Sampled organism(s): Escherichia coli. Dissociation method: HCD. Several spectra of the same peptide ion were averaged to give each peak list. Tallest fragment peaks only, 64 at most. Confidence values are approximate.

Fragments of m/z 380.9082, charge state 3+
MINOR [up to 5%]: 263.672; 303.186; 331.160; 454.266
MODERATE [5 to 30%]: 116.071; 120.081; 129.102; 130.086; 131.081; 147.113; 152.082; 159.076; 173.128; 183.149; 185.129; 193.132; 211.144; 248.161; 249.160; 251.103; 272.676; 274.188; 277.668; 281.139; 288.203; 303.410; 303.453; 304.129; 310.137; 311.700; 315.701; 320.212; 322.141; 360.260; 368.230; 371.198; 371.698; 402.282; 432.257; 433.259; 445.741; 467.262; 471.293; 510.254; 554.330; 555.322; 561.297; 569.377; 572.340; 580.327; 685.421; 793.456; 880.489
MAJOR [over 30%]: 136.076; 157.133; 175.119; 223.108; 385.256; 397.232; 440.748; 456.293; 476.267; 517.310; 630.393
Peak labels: 385.256: y3; 456.293: y4; 175.119: y1; 193.132: y3++; 572.340: b5; 554.330: b5-H2O; 569.377: y5; 368.230: y3-NH3; 288.203: y2; 277.668: b5-H2O++; 471.293: b4; 685.421: b6; 331.160: int(TQT); 454.266: b4-NH3
Candidates:
- KITQTLAPLR (99%)
Molecular formula: C51H93N15O14
Calculated mass: 1139.7026 Da
Stretches of unproven order: K1-Q4